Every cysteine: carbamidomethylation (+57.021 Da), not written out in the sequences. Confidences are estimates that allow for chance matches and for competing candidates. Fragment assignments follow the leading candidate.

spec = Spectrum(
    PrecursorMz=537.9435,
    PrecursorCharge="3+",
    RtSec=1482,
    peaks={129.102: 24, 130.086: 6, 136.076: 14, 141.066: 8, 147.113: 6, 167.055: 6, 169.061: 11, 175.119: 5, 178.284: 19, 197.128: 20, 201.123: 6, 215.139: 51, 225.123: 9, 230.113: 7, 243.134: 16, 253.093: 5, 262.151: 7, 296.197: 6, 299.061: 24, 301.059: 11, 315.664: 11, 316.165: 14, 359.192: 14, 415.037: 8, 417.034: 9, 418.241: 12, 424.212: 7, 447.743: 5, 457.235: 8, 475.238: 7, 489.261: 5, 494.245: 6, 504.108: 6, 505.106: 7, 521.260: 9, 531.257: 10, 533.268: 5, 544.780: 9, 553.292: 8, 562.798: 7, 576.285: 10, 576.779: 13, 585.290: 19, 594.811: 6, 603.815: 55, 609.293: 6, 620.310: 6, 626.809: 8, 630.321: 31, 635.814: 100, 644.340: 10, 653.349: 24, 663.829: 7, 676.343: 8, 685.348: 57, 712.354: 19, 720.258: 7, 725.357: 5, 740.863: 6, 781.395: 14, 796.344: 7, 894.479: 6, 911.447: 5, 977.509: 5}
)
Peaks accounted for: 147.113 y1 | 359.192 y3 | 644.340 y5 | 781.395 y6 | 894.479 y7 | 447.743 y7^2+ | 521.260 y8^2+ | 585.290 y9^2+ | 635.814 y10^2+ | 424.212 y10^3+ | 685.348 y11^2+ | 457.235 y11^3+ | 243.134 b2 | 562.798 b9^2+ | 129.102 y1-18 | 130.086 y1-17 | 489.261 y8-64^2+ | 553.292 y9-64^2+ | 576.285 y9-18^2+ | 576.779 y9-17^2+ | 603.815 y10-64^2+ | 626.809 y10-18^2+ | 653.349 y11-64^2+ | 676.343 y11-18^2+ | 225.123 b2-18 | 215.139 a2 | 201.123 internal-VT | 230.113 internal-TQ
Proposed sequence: ELVTQM[+15.9949]IHREPDK (99%)
Formula: C68H114N20O23S | Backbone bonds with an ion: 10 of 12 | Protein: Phosphoinositide 3-kinase regulatory subunit 4 (PIK3R4, Q99570) | Position in protein: 288-300 | Neutral mass: 1610.809 Da | Residues the ladder does not order: E1-L2, P11-D12

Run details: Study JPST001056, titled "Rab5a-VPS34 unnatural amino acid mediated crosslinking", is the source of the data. This one is from Homo sapiens. Experimental condition: material: SDS-PAGE gel band of crosslinked product (~126 kDa); treatment: crosslinking with Rab5a(Q79L)-GTP carrying BrCO6K at position 84; crosslinking partner: VPS34 complex II. The protease used was trypsin. Recorded on Orbitrap Fusion Lumos.